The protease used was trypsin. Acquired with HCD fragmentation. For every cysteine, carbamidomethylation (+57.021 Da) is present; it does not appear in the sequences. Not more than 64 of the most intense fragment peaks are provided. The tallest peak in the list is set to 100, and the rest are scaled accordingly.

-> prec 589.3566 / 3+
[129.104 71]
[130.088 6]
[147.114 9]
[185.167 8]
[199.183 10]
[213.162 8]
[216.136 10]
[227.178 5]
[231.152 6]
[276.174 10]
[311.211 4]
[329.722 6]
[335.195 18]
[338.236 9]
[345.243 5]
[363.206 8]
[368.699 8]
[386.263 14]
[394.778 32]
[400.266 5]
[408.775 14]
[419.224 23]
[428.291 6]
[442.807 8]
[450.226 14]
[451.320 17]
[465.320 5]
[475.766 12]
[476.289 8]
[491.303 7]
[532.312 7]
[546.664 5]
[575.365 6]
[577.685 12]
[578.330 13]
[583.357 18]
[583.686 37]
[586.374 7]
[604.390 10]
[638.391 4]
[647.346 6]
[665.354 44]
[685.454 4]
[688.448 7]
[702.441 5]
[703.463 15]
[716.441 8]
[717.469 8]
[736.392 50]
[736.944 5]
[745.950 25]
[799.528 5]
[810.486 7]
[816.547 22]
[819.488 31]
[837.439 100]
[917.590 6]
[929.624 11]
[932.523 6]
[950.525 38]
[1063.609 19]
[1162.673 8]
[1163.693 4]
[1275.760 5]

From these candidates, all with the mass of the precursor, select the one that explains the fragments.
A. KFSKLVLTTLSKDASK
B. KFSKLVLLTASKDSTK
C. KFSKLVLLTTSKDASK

Candidate B: KFSKLVLLTASKDSTK.

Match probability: 99%
Labelled peaks:
ion	m/z
y1-H2O	129.104
y1-NH3	130.088
y1	147.114
int(LV-CO)	185.167
int(LL-CO)	199.183
int(LV)	213.162
int(SK)	216.136
int(LL)	227.178
b2	276.174
y3	335.195
b3	363.206
y7^2+	368.699
b7-NH3^2+	400.266
b7^2+	408.775
y8^2+	419.224
int(SKLV)	428.291
y4	450.226
b8^2+	465.320
y9^2+	475.766
int(FSKL)	476.289
b4	491.303
y10^2+	532.312
y15^3+	546.664
y5	578.330
precursor-H2O^3+	583.357
precursor-NH3^3+	583.686
b5-H2O	586.374
b5	604.390
y12^2+	638.391
y6-H2O	647.346
y6	665.354
b6-H2O	685.454
y13^2+	702.441
b6	703.463
b13^2+	716.441
y7	736.392
y14-H2O^2+	736.944
y14^2+	745.950
b7-NH3	799.528
b15^2+	810.486
b7	816.547
y15^2+	819.488
y8	837.439
b8	929.624
y9-H2O	932.523
y9	950.525
y10	1063.609
y11	1162.673
y12	1275.760